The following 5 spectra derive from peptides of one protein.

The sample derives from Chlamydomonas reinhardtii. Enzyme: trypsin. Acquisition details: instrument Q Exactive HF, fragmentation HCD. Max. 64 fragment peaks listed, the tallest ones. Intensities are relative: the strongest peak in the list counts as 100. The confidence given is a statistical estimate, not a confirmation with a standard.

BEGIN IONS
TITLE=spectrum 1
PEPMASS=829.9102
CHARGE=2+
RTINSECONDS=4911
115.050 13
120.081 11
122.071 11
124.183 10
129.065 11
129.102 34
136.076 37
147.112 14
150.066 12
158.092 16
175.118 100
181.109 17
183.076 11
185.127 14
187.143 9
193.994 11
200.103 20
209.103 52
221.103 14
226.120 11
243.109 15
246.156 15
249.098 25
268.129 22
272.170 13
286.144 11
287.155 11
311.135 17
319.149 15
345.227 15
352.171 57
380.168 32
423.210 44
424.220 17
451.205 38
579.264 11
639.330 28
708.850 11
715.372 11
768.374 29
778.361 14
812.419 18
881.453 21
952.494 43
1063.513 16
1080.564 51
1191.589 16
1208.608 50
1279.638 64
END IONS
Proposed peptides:
- GGQHAQQAIEMYVAR [0.99]
Explained peaks:
175.118: y1
246.156: y2
345.227: y3
639.330: y5
768.374: y6
881.453: y7
952.494: y8
1208.608: y10
1279.638: y11
708.850: y12++
115.050: b2
243.109: b3
380.168: b4
451.205: b5
579.264: b6
778.361: b8
158.092: y1-NH3
1191.589: y10-NH3
352.171: a4
423.210: a5
181.109: internal HA-CO
185.127: internal AI
200.103: internal AQ
209.103: internal HA
136.076: immonium Y

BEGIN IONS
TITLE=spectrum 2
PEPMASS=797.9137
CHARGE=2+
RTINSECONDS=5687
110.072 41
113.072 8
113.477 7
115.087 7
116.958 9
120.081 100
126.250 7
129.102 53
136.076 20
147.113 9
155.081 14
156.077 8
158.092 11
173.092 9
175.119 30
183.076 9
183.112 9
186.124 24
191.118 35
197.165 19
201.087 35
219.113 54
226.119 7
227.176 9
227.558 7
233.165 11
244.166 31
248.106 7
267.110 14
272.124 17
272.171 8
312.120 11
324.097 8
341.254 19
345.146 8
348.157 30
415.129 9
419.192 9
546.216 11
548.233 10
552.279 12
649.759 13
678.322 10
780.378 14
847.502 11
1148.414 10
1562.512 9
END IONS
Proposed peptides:
- FAEAEAEFISAGKPK [0.99]
Explained peaks:
147.113: y1
244.166: y2
847.502: y8
219.113: b2
348.157: b3
419.192: b4
548.233: b5
129.102: y1-H2O
191.118: a2
272.124: internal AEA
120.081: immonium F

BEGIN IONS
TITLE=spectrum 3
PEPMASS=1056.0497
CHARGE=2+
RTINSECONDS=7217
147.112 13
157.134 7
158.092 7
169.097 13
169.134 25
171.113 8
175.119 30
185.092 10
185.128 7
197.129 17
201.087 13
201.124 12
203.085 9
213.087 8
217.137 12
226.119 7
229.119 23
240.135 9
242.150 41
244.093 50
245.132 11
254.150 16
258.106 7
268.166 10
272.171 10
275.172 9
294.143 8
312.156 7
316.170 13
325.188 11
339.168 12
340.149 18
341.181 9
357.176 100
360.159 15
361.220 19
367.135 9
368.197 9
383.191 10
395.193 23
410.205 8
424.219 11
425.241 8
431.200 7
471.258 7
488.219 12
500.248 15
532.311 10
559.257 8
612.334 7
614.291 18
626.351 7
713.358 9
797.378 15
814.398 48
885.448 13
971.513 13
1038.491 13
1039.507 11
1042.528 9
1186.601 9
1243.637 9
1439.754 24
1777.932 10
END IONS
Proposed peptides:
- IQDLMAPVGSTLATVNHDTK [0.99]
Explained peaks:
147.112: y1
500.248: y4
614.291: y5
713.358: y6
814.398: y7
885.448: y8
1186.601: y11
1243.637: y12
1439.754: y14
242.150: b2
357.176: b3
797.378: y7-NH3
339.168: b3-H2O
340.149: b3-NH3
254.150: internal PVG
268.166: internal APV
316.170: internal LMA
325.188: internal APVG
341.181: internal PVGS
360.159: internal DLM
367.135: internal NHD
488.219: internal QDLM

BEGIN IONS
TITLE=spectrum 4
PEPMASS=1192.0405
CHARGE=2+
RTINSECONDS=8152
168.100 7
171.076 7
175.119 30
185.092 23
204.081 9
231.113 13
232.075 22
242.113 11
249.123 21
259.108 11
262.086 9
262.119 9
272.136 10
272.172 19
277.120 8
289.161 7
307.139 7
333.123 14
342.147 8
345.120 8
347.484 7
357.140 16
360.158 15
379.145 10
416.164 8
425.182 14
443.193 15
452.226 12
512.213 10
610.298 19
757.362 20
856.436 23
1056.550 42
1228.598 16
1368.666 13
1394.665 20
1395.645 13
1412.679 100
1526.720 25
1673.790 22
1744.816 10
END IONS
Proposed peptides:
- EFTTC(+57.02)AFNPSGDTVVFGTYNR [0.99]
Explained peaks:
175.119: y1
289.161: y2
452.226: y3
610.298: y5
757.362: y6
856.436: y7
1056.550: y9
1228.598: y11
1412.679: y13
1526.720: y14
1673.790: y15
1744.816: y16
277.120: b2
272.136: y2-NH3
1394.665: y13-H2O
1395.645: y13-NH3
259.108: b2-H2O
360.158: b3-H2O
249.123: a2
185.092: internal PS
204.081: internal C(+57.02)A-CO
232.075: internal C(+57.02)A
242.113: internal PSG
262.086: internal TC(+57.02)
262.119: internal FN
333.123: internal TC(+57.02)A
357.140: internal PSGD
379.145: internal C(+57.02)AF

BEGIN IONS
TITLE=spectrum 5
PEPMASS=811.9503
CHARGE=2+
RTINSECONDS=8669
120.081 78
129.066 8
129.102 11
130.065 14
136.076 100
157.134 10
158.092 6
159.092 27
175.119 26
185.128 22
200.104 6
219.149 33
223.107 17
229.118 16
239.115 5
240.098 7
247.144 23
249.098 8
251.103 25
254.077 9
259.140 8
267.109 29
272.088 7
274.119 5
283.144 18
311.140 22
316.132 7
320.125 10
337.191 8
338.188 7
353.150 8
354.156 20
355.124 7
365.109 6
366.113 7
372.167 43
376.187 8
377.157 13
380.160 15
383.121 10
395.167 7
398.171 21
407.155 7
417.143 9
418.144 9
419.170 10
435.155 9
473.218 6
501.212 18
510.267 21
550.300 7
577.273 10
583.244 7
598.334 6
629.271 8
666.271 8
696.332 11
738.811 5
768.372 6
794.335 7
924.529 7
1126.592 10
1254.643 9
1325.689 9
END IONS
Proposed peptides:
- LAIAQSDNIVFIYR [0.99]
Explained peaks:
175.119: y1
598.334: y4
924.529: y7
1126.592: y9
1254.643: y10
1325.689: y11
185.128: b2
158.092: y1-NH3
157.134: a2
120.081: immonium F
136.076: immonium Y

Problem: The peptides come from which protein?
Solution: Intraflagellar transport protein 172 (IFT172, Q5DM57).